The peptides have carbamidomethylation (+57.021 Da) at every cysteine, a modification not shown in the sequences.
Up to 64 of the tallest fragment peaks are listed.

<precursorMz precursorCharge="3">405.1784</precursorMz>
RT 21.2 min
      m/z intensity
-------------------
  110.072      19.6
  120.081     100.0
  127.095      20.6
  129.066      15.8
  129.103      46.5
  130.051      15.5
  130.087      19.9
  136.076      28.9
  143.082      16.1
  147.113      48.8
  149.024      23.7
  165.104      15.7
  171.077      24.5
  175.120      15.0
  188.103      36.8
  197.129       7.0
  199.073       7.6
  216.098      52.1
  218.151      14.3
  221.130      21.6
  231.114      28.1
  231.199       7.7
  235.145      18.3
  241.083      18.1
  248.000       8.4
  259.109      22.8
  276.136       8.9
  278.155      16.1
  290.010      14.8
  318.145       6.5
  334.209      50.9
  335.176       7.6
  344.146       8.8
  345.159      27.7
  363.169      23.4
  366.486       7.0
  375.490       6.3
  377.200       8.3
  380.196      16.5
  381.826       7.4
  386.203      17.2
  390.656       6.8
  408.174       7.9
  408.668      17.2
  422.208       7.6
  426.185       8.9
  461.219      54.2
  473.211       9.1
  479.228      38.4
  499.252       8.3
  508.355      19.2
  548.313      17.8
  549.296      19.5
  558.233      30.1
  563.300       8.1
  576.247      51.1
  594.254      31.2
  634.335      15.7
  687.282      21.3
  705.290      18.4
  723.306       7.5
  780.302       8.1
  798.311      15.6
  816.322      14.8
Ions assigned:
ion	m/z
y1	147.113
y2	278.155
y3	335.176
y4	422.208
y5	479.228
y6	594.254
y7	723.306
y8^2+	426.185
b2	216.098
b3	363.169
y1-18	129.103
y1-17	130.087
y3-17	318.145
y5-18	461.219
y5-18^2+	231.114
y6-18	576.247
y7-18	705.290
b2-17	199.073
b3-18	345.159
b4-18	473.211
a2	188.103
internal FQ	276.136
immonium F	120.081
Best match: NTFQEDGSGMK [99%]
Chemical formula: C49H76N14O20S
Monoisotopic mass: 1212.5081 Da
Precursor mass error: +4.3 ppm
Intensity explained: 50%
Cleavages seen: 9 of 10
Protein: Protein Smaug homolog 2 (SAMD4B, Q5PRF9)
Location: 292-302
Observed mass: 1212.513 Da

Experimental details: Sample source (organism): Homo sapiens. Digest: trypsin. Fragmented by HCD.